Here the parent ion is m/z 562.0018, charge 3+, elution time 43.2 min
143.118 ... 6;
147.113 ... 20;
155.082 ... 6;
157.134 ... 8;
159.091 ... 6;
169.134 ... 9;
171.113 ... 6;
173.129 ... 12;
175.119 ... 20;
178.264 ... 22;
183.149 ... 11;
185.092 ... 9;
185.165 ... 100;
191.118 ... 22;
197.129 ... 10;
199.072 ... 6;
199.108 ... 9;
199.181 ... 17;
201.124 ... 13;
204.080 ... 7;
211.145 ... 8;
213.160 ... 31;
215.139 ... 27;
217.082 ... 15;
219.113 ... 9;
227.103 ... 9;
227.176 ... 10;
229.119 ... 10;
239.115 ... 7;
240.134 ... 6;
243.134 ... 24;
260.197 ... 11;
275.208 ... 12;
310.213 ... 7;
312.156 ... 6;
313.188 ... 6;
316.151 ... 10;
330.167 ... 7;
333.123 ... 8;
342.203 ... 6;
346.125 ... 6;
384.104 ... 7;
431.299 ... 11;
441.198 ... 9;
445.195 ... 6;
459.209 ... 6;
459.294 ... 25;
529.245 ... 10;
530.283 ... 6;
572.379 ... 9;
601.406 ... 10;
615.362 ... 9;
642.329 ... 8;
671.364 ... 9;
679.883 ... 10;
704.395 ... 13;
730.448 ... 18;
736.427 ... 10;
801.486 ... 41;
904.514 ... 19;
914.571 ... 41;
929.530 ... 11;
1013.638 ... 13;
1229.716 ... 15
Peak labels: 143.118 internal-AV-CO; 147.113 y1; 171.113 internal-AV; 185.165 a2; 199.072 internal-ES-H2O; 199.181 internal-IL-CO; 201.124 internal-EV-CO; 213.160 b2; 215.139 internal-LE-CO; 217.082 internal-ES; 227.176 internal-IL; 229.119 internal-EV; 243.134 internal-LE; 275.208 y2; 312.156 internal-LES-H2O; 316.151 internal-SEV; 330.167 internal-LES; 342.203 internal-EVI; 346.125 internal-ESE; 431.299 y4; 445.195 internal-ESEV; 459.209 internal-LESE; 601.406 y6; 615.362 y12(2+); 671.364 b6; 679.883 y13(2+); 730.448 y7; 736.427 y14(2+); 801.486 y8; 914.571 y9; 1013.638 y10; 1229.716 y12
ID: VILESEVIAEAVGVKK
P(correct): 0.99
Monoisotopic mass: 1682.9818 Da | Precursor error: +1.0 ppm | Intensity explained: 61% | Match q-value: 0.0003 | Organism: Homo sapiens | Order taken from the database: V1-I2, S5-E6, A11-V12, G13-V14

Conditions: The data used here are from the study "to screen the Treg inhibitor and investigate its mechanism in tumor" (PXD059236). Organism of origin: Homo sapiens. The study repurposes the cardiac glycoside Lanatoside C (Lac) as an inhibitor of the FOXP3/RUNX1 complex in regulatory T cells. Lac causes proteasomal degradation of RUNX1. To find the E3 ligase responsible, HEK293T cells expressing tagged RUNX1 were treated with MG132 and Lac, and RUNX1 immunoprecipitates (with IgG control) were analysed by IP-MS in three biological replicates. Experimental condition: strain: HEK293T expressing RUNX1-Clu-Myc; genotype: overexpression of RUNX1-Clu-Myc; treatment: MG132 then Lanatoside C; dose: MG132 5 µM; time: MG132 1 h, then Lanatoside C 6 h. The digest was prepared with trypsin. Recorded with HCD fragmentation (instrument: Orbitrap Fusion Lumos).